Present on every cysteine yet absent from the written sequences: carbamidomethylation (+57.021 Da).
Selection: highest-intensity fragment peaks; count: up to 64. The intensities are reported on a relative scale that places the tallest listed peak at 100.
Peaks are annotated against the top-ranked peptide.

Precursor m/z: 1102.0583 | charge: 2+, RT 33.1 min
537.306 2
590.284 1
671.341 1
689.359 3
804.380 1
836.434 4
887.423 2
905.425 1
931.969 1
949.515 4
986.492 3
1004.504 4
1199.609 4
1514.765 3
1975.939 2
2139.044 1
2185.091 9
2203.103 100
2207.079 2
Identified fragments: 537.306 (y5); 836.434 (y8); 949.515 (y9); 1199.609 (y11); 1514.765 (y14); 590.284 (b5); 689.359 (b6); 804.380 (b7); 905.425 (b8); 1004.504 (b9); 671.341 (b6-H2O); 887.423 (b8-H2O); 986.492 (b9-H2O); 2203.103 (prec)
Call: ILDM[Oxidation]TVDTVSYLNNAYVAGK
Chance of being right: 0.90
Next best: none found
Mods: oxidation on M4 | Molecular formula: C97H155N23O33S | Theoretical neutral mass: 2202.0878 Da | Precursor error: +6.4 ppm | Share of listed intensity explained: 89% | Cleavages seen: 8 of 19 | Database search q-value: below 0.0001 | Order taken from the database: I1-T5, S10-Y11, N13-A15, Y16-K20

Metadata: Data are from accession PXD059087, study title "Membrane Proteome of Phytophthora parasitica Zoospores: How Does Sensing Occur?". The analysed material came from Phytophthora nicotianae. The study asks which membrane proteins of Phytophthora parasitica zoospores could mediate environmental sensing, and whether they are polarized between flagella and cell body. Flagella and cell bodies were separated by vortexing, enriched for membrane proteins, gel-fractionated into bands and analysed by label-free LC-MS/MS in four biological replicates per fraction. Conditions of this sample: material: zoospore flagella membrane fraction; time: zoospore stage; medium: V8 liquid medium, then 2% water agar for 7 days, zoospores released in water; extract: membrane-enriched (Mem-PER), SDS-PAGE gel band in-gel tryptic digest. Digestion enzyme: trypsin. Mass spectrometer: timsTOF Pro.